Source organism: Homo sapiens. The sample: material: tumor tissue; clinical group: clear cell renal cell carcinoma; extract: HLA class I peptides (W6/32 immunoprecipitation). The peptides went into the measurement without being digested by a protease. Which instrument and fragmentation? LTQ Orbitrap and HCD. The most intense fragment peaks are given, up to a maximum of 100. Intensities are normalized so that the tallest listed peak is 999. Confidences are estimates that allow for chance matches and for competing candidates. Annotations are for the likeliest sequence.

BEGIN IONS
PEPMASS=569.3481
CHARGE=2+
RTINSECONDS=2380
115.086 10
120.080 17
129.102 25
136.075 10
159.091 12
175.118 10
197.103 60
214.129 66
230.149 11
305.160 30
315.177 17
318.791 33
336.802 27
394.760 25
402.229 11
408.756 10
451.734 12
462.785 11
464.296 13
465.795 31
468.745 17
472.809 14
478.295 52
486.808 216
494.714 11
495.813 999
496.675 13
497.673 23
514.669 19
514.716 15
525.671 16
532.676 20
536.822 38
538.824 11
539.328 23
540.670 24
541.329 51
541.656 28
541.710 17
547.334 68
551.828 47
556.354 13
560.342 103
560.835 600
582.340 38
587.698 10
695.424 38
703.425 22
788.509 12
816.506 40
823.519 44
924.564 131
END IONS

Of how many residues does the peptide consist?
The peptide is 9 residues long.

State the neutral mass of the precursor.
The calculation (m/z − 1.00728) × 2 returns 1136.682 Da.

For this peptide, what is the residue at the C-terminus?
Residue: phenylalanine (F).

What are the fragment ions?
* 560.84 = parent-NH3^2
* 486.81 = b8^2
* 924.56 = y7
* 560.34 = parent-H2O^2
* 214.13 = b2
* 197.10 = b2-NH3
* 478.30 = b8-NH3^2
* 823.52 = y6
* 816.51 = b7
* 582.34 = y4
* 695.42 = y5
* 305.16 = y2-NH3
* 539.33 = b5-NH3
* 703.43 = b6
* 120.08 = imm. F
* 315.18 = b3
* 556.35 = b5
* 788.51 = a7
* 462.79 = y7^2
* 230.15 = int. TK
* 408.76 = b7^2

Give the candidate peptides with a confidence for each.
{"GRTKIFIRF": 0.99}

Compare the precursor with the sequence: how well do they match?
The m/z should be 569.3482 in theory, so the error is -0.2 ppm.

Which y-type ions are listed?
y4, y5, y6 and y7.

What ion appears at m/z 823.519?
The ion y6 gives the peak at m/z 823.519; it corresponds to the last 6 residues (KIFIRF), charge 1+.

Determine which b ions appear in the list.
b2, b3, b5, b6, b7 and b8.